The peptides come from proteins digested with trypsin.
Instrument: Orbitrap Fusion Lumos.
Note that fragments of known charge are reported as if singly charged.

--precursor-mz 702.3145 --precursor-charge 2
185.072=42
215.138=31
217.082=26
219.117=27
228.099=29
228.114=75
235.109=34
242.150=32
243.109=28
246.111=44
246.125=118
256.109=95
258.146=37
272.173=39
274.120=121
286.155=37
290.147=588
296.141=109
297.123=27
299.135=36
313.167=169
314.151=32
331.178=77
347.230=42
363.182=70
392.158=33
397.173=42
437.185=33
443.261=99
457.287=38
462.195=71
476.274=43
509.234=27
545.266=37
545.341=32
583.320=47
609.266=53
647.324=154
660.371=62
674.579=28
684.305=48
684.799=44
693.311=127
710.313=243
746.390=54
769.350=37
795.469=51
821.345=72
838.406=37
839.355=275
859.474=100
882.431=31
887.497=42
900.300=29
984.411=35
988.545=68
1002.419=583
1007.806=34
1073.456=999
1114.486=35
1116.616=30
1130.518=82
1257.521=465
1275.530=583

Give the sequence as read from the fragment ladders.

The uncharged mass of the precursor at m/z 702.3145 (2+) is 1402.614 Da.

y ions: C-terminus first, starting mass water plus a proton (19.018):
y2 290.147: +271.129 = a gap, perhaps D + R
y4 462.195: +172.048 = a gap, perhaps D + G
y5 609.266: +147.071 = F
y6 710.313: +101.047 = T
y7 839.355: +129.042 = E
y8 1002.419: +163.064 = Y
y9 1073.456: +71.037 = A
y 1275.530: +202.074 = a gap, perhaps A + M, or C + V, or D + S
From: last y ion; to: whole peptide (MH+); difference: 128.09 = K

The b ions, taken from the N-terminus, build up from a proton (1.007):
b 331.178: +330.171 = a gap, left open
b 1114.486: +783.308 = a gap, left open
How far from the last b ion to MH+ minus water? 271.13 = a gap, perhaps D + R

What the steps support is K{202.074}AYETF{172.048}{271.129}; they leave the rest open.

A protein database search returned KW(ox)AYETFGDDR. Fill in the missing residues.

The gap of 202.074 is W(ox), calculated 202.074.
The gap of 172.048 is GD, calculated 172.048.
The gap of 271.129 is DR, calculated 271.128.
Whole peptide: calculated 1402.615 Da, measured 1402.614.

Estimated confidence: 0.90
Labelled peaks: 235.109 is internal AY, 246.125 is internal W(ox)A-CO, 274.120 is internal W(ox)A, 290.147 is y2, 313.167 is b2-H2O, 314.151 is b2-NH3, 331.178 is b2, 437.185 is internal W(ox)AY, 462.195 is y4, 609.266 is y5, 693.311 is prec-H2O 2+, 710.313 is y6, 821.345 is y7-H2O, 839.355 is y7, 984.411 is y8-H2O, 1002.419 is y8, 1073.456 is y9, 1114.486 is b9, 1257.521 is y10-H2O, 1275.530 is y10